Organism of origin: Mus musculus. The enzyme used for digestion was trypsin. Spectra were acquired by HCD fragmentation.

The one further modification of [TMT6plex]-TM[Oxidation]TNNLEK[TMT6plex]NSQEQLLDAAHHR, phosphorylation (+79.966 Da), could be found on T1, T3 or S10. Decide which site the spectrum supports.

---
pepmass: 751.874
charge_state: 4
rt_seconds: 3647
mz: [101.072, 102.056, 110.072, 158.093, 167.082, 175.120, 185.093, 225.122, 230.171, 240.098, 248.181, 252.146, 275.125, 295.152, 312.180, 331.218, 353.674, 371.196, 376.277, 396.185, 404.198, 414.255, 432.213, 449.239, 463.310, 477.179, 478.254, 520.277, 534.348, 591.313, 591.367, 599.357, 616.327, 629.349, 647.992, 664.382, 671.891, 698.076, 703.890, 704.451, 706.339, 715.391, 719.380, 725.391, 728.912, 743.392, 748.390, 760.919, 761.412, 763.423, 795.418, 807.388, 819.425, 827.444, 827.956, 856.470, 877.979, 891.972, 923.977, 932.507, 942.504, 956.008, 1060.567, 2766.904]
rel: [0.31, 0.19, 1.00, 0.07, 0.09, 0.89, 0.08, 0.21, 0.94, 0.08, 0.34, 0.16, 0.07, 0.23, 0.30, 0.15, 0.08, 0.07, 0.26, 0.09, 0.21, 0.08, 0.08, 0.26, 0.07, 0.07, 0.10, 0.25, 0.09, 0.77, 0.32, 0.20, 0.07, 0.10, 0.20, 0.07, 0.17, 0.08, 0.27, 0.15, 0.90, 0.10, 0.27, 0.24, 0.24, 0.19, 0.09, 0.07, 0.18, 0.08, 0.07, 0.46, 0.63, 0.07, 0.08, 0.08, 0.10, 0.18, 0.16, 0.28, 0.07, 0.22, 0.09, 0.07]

The modification resides on S10; written in full, [TMT6plex]-TM[Oxidation]TNNLEK[TMT6plex]NS[Phospho]QEQLLDAAHHR. S10 fits b8^2 at 703.890, b9^2 at 760.919 and b5 at 807.388; the alternative, T3, fails to. The assignment to S10 agrees with b1 at 331.218, b8^2 at 703.890 and b5 at 807.388, while the assignment to T1 does not.

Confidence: very high
Assigned peaks:
imm. H 110.072
tag ion 230.171
y6 706.339
y1 175.120
y5 591.313
y7 819.425
b5 807.388
imm. Q 101.072
y2 312.180
y8 932.507
b8^2 703.890
y3 449.239
y4 520.277
y2-NH3 295.152
y3^2 225.122
imm. E 102.056
b5-CH4SO 743.392
b12-H3PO4^2 923.977
b1 331.218
b4-CH4SO 629.349
b2 478.254
y9 1060.567
y3-NH3 432.213
b2-CH4SO 414.255
y6^2 353.674
b6-CH4SO 856.470
b9^2 760.919
b10-H3PO4^2 795.418
int HH 275.125
int EQL 371.196
int M[Oxidation]TNN 477.179
y1-NH3 158.093